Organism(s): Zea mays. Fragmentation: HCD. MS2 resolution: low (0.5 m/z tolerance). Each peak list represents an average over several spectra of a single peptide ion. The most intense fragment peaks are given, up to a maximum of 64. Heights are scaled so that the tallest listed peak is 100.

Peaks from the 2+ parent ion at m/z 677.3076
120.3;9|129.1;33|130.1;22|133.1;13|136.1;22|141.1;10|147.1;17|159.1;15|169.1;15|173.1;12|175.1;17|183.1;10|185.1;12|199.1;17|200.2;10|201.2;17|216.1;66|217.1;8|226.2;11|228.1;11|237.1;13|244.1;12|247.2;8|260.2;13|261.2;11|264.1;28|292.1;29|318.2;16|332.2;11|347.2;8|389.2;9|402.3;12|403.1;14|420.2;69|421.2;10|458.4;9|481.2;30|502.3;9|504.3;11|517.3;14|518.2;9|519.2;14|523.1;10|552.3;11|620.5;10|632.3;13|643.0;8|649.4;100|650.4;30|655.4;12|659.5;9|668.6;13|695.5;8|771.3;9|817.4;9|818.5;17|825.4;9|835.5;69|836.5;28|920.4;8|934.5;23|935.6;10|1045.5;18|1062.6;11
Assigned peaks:
- 649.4: y6
- 835.5: y7
- 420.2: b3
- 129.1: y1-18
- 650.4: y6 iso1
- 481.2: y4
- 292.1: b2
- 836.5: y7 iso1
- 264.1: a2
- 934.5: y8
- 136.1: Imm-Y
- 1045.5: y9-17
- 147.1: y1
- 318.2: y3
- 159.1: Imm-W
- 403.1: b3-17
- 519.2: b4
- 668.6: p-18(2+)
- 133.1: a1
- 632.3: y6-17
- 402.3: b3-18
- 244.1: y2-17
- 552.3: y5
- 261.2: y2
- 1062.6: y9
- 421.2: b3 iso1
- 935.6: y8 iso1
Candidate: C[+57.0215]MQVWPAYGNK
Assignment confidence: confident, 99%
Mods: carbamidomethylation on C1